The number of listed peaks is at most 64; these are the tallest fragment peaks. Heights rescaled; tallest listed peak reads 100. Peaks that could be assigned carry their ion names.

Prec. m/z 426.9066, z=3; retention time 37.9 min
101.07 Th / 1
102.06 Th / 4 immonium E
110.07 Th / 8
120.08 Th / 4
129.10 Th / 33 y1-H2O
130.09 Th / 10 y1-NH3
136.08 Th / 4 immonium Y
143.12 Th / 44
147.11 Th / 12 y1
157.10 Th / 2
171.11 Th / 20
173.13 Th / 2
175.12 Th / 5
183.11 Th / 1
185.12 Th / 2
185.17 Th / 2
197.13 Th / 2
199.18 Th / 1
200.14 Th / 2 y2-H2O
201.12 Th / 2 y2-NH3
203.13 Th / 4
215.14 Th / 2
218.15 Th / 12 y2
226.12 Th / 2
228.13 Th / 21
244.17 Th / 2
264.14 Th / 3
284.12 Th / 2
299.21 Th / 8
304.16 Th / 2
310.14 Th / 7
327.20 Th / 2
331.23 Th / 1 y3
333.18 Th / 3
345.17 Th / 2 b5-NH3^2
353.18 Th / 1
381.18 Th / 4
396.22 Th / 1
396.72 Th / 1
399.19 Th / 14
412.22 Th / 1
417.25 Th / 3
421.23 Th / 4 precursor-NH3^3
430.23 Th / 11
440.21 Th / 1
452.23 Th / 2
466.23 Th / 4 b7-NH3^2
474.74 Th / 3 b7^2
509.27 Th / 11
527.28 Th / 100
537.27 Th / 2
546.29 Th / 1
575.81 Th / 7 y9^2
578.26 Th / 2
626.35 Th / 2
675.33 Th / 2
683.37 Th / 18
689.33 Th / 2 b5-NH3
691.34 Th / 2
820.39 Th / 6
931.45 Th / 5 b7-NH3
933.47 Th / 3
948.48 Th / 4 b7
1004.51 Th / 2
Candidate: KYREEIEIAK
Confidence: 90%
Lower-ranked matches: none in contention
Chemical formula: C57H95N15O18 | Calculated monoisotopic mass: 1277.6980 Da | Precursor mass error: +0.0 ppm | Explained intensity: 24% | Backbone bonds with an ion: 4 of 9 | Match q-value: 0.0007 | Protein match: SAM domain-containing protein (DPMN_159617, A0A9D4IQV0) | Protein positions: 276-285 | Measured neutral mass: 1277.698 Da | Order not shown by the fragments: Y2-E7
Likely co-fragmented peptide: AVGVPPDAK [z=2] - 171.11 is b2; 228.13 is b3; 327.20 is b4; 333.18 is y3; 430.23 is y4; 527.28 is y5; 626.35 is y6; 683.37 is y7

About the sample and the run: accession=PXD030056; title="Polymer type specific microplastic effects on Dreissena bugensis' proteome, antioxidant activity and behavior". Species of origin: Dreissena rostriformis bugensis. Experimental condition: material: digestive gland. Protease used: trypsin. Acquired on Q Exactive HF-X.